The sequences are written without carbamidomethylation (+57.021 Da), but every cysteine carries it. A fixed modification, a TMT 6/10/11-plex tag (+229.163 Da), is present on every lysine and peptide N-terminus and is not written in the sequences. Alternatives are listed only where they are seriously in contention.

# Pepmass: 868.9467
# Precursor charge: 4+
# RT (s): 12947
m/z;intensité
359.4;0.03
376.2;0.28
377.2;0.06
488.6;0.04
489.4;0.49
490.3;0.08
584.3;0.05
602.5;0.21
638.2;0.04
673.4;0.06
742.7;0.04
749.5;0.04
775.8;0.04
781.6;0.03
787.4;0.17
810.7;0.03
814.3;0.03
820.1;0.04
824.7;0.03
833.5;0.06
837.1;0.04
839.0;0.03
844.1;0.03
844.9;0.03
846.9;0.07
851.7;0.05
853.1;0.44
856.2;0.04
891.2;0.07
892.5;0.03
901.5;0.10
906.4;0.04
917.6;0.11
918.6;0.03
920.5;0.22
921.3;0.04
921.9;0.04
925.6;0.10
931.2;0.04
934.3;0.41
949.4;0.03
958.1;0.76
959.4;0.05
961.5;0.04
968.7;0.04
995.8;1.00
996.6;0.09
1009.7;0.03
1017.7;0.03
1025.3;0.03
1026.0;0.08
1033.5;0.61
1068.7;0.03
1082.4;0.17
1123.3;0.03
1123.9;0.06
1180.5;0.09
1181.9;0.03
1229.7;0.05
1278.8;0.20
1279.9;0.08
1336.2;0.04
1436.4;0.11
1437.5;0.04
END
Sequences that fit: {"DVNNFDQDFTREEPILT[+79.9663]LVDEAIIK": "confident"}
Modifications: phosphorylation on T17; Theoretical neutral mass: 3471.7580 Da; Precursor error: -0.1 ppm; Share of listed intensity explained: 35%; Cleavages seen: 9 of 24; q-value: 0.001; Protein: Protein kinase C epsilon type (Prkce, P16054); Organism: Mus musculus
Peaks accounted for:
m/z 376.2: y1
m/z 377.2: y1 M+1
m/z 489.4: y2
m/z 490.3: y2 M+1
m/z 602.5: y3
m/z 673.4: y4
m/z 917.6: y6
m/z 918.6: y6 M+1
m/z 920.5: b13^2
m/z 934.3: b6
m/z 1082.4: b16^2
m/z 1180.5: b18-98^2
m/z 1229.7: b19-98^2
m/z 1278.8: b19^2 or y20-98^2
m/z 1336.2: b20^2
m/z 1436.4: b22^2

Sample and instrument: The sample was sourced from Mus musculus. Striatum lysed in RIPA, acetone precipitated, reduced/alkylated, trypsin digested, TMT labelled and pooled; phosphopeptides enriched with Fe-NTA; nanoLC on PepMap C18 (240 min gradient), Orbitrap Fusion SPS-MS3. Conditions of this sample: material: striatum; treatment: L-DOPA; extract: phosphopeptide enrichment (Fe-NTA). The protease here was trypsin. Instrument: Orbitrap Fusion; fragmentation: CID. Low-resolution MS/MS; allow 0.5 m/z on fragment masses.